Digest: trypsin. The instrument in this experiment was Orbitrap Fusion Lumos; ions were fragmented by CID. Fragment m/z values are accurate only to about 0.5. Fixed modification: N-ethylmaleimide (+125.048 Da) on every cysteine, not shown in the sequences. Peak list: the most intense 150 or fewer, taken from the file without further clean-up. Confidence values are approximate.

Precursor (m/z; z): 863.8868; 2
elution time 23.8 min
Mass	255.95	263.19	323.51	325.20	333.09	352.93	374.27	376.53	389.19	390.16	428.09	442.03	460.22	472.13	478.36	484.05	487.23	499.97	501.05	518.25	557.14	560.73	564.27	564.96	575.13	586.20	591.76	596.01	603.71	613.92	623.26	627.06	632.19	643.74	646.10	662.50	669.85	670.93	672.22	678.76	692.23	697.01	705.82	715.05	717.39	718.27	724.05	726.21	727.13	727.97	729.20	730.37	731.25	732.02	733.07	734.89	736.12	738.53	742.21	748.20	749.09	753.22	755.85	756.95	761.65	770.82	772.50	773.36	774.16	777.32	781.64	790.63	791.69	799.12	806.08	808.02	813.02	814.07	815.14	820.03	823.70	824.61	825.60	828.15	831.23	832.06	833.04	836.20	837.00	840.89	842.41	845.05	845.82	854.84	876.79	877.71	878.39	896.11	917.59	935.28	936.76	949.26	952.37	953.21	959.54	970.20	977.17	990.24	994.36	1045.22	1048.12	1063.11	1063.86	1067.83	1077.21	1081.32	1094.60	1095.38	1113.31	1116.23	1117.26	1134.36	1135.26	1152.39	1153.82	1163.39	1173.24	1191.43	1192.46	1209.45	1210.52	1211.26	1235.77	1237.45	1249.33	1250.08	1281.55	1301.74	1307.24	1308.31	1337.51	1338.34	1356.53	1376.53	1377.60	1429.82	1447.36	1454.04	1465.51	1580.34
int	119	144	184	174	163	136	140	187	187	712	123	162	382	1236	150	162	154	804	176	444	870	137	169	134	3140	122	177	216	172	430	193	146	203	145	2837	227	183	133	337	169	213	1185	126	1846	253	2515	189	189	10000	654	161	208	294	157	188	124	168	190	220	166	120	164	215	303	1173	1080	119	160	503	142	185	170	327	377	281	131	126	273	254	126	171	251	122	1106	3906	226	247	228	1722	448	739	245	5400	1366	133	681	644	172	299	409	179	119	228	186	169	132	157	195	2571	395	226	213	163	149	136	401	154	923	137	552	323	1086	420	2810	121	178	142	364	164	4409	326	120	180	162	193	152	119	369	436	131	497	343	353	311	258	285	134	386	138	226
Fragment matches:
390.16: y4
499.97: b5-H2O
501.05: b5-H2O M+1
557.14: b6-H2O or y6-H2O
575.13: y6 or b6
632.19: b7
646.10: y7
718.27: y15-H2O 2+
727.13: y15 2+
761.65: y16-H2O 2+
770.82: y16 2+
774.16: y8
831.23: y9
832.06: y9 M+1
854.84: prec-H2O 2+
878.39: b9-H2O
935.28: b10-H2O
994.36: y10
1081.32: b11
1095.38: y11
1134.36: b12-H2O
1135.26: b12-H2O M+1
1152.39: y12 or b12
1209.45: y13
1210.52: y13 M+1
1337.51: b14
1338.34: b14 M+1
1356.53: y14
1376.53: b15-H2O
Proposed sequence: EGSPFGGTYGQAGQGADK
Confidence in the match: secure
Lower-ranked matches: none
Elemental formula: C73H107N21O28
Monoisotopic mass: 1725.7594 Da
Intensity explained: 55%
Backbone bonds with an ion: 10 of 17
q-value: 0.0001
Neutral mass: 1725.759 Da